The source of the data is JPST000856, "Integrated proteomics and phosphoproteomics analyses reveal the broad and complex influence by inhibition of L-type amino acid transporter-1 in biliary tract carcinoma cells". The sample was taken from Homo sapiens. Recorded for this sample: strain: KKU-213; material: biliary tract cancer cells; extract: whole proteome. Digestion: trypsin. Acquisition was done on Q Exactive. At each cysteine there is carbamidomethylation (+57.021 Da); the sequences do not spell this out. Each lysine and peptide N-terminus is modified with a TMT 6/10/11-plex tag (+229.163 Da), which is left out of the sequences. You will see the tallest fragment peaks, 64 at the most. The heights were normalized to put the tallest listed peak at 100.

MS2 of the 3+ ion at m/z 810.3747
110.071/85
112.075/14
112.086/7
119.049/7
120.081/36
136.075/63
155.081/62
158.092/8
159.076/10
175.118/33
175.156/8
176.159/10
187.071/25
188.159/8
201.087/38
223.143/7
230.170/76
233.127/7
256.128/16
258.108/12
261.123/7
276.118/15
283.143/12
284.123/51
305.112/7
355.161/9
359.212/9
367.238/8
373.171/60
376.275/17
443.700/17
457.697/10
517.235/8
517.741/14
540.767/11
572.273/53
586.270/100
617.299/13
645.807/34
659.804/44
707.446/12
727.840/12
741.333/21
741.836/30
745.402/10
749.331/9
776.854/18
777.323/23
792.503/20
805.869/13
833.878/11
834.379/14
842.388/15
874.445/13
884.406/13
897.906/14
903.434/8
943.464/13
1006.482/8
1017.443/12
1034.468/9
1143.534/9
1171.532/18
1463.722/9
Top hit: TREEECHFYAGGQVYPGEA
Assignment confidence: 0.99
Modifications: only the fixed ones | Theoretical neutral mass: 2428.0957 Da | Share of listed intensity explained: 67% | Observed mass: 2428.102 Da
Assignments: 276.118 y3+; 373.171 y4+; 745.402 b4+; 874.445 b5+; 1034.468 b6+; 517.741 b6++; 1171.532 b7+; 586.270 b7++; 659.804 b8++; 741.333 b9++; 776.854 b10++; 833.878 b12++; 897.906 b13++; 201.087 y2-H2O+; 258.108 y3-H2O+; 355.161 y4-H2O+; 1017.443 b6-NH3+; 1006.482 a6+; 1143.534 a7+; 155.081 PG internal; 159.076 GE-CO internal; 187.071 GE internal; 233.127 YP-CO internal; 261.123 YP internal; 284.123 PGE internal; 110.071 H immonium; 112.086 R-NH3 immonium; 120.081 F immonium; 136.075 Y immonium; 230.170 tag ion; 741.836 b9++ M+1; 834.379 b12++ M+1